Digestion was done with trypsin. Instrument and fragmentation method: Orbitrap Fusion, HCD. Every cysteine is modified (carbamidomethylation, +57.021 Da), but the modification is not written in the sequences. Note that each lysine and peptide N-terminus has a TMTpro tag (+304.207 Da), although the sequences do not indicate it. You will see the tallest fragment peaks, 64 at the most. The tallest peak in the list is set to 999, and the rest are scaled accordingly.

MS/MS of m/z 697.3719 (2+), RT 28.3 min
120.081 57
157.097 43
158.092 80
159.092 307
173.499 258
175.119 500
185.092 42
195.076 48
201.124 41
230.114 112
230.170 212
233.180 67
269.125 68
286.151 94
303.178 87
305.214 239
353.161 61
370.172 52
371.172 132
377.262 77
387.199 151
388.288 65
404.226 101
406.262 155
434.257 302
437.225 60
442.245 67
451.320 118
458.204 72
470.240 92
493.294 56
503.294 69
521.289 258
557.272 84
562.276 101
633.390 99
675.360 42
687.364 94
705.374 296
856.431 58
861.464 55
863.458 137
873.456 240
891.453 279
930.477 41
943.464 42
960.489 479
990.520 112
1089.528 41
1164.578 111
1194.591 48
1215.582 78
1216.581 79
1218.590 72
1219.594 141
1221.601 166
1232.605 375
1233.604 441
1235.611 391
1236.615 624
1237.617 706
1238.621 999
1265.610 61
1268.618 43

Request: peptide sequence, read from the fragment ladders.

The 2+ precursor at m/z 697.3719 corresponds to a neutral mass of 1392.729 Da.

Beginning at water plus a proton (19.018), read the y ions from the C-terminus:
y1 175.119: +156.101 = R
y2 303.178: +128.059 = Q
y3 404.226: +101.048 = T
y4 503.294: +99.068 = V
y(n) 873.456: +370.162 = an unread stretch
y(n) 960.489: +87.033 = S
Step from the last y ion to MH+: 433.25 = E with the terminal +304.21

b series, read from the N-terminus, starting from a proton (1.007):
b1 434.257: +433.250 = E with the terminal +304.21
b2 521.289: +87.032 = S
b4 705.374: +184.085 = a gap consistent with P + S
b5 891.453: +186.079 = W
b6 990.520: +99.067 = V
Going from the last b ion to the whole peptide (MH+ minus water): 385.21 = an unread stretch

From these steps alone: ES[gap 184.085]WVTQR.

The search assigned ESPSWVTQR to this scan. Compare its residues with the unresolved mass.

The gap of 184.085 is PS, calculated 184.085.
Peptide mass: 1392.732 Da (calculated).

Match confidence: high, 99%
Fragment assignments:
* 175.12 = y1
* 303.18 = y2
* 404.23 = y3
* 503.29 = y4
* 873.46 = y7
* 960.49 = y8
* 434.26 = b1
* 521.29 = b2
* 705.37 = b4
* 891.45 = b5
* 990.52 = b6
* 158.09 = y1-NH3
* 286.15 = y2-NH3
* 387.20 = y3-NH3
* 856.43 = y7-NH3
* 943.46 = y8-NH3
* 687.36 = b4-H2O
* 406.26 = a1
* 493.29 = a2
* 863.46 = a5
* 353.16 = int(PSW-H2O)
* 371.17 = int(PSW)
* 458.20 = int(SPSW)
* 470.24 = int(PSWV)
* 159.09 = imm(W)
* 305.21 = cleaved tag